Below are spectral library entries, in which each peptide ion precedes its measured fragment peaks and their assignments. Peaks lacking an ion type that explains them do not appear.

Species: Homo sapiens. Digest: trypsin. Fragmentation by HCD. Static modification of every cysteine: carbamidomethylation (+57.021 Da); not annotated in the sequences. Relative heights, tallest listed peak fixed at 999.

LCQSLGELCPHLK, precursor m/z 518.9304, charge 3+
BEGIN PEAKS
110.071; 500 Imm-H
129.102; 999 y1-H2O
147.113; 364 y1
274.122; 230 b2
376.128; 65 internal CQS
397.256; 139 y3
471.202; 77 b4-H2O
489.211; 94 b4
494.309; 493 y4
632.330; 77 y11-H2O 2+
654.339; 217 y5
767.424; 215 y6
896.464; 64 y7
953.487; 315 y8
1066.571; 85 y9
1153.604; 91 y10
END PEAKS
Confidence: 0.99

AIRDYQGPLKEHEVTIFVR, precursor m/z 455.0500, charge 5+
BEGIN PEAKS
110.071; 177 Imm-H
120.081; 999 Imm-F
136.075; 523 Imm-Y
175.119; 499 y1
211.131; 122 y3 2+
274.187; 567 y2
421.255; 923 y3
513.263; 356 b13 3+
635.384; 150 y5
636.340; 110 b11 2+
704.869; 369 b12 2+
747.379; 85 b6
769.389; 313 b13 2+
804.398; 107 b7
860.447; 88 b15-H2O 2+
END PEAKS
Confidence: 0.99

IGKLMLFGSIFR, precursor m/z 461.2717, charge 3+
BEGIN PEAKS
120.081; 999 Imm-F
175.119; 199 y1
186.123; 131 internal GK
245.130; 143 internal LM
281.197; 58 b3-H2O
299.207; 85 b3
305.160; 115 y2-NH3
322.187; 215 y2
358.214; 61 internal LML
412.292; 77 b4
430.247; 74 internal GKLM
435.271; 150 y3
522.302; 228 y4
543.332; 222 b5
561.313; 71 y5-H2O
579.324; 917 y5
656.415; 137 b6
708.383; 44 y6-H2O
726.391; 412 y6
839.474; 117 y7
970.516; 125 y8
1083.600; 91 y9
END PEAKS
Confidence: 0.99

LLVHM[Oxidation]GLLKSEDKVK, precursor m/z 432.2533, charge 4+
BEGIN PEAKS
110.071; 320 Imm-H
129.102; 999 y1-H2O
147.113; 439 y1
199.180; 472 a2
227.175; 84 b2
246.181; 143 y2
350.218; 58 internal LVH
374.276; 43 y3
467.591; 216 y12 3+
500.613; 126 y13 3+
538.307; 81 y14 3+
600.350; 133 y11-CH4SO 2+
632.349; 119 y11 2+
668.881; 117 y12-CH4SO 2+
692.365; 302 y12-NH3 2+
700.881; 180 y12 2+
705.378; 239 y6
833.471; 75 y7
893.523; 32 b8
1116.663; 34 y10
END PEAKS
Confidence: 0.99

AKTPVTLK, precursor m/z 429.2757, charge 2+
BEGIN PEAKS
129.102; 999 y1-H2O
147.113; 154 y1
200.139; 208 b2
280.165; 52 internal TPV-H2O
298.176; 75 internal TPV
301.187; 52 b3
361.244; 112 y3
381.214; 34 b4-NH3
399.223; 49 internal TPVT
420.270; 66 precursor-H2O 2+
557.365; 296 y5
640.401; 75 y6-H2O
658.412; 315 y6
END PEAKS
Confidence: 0.95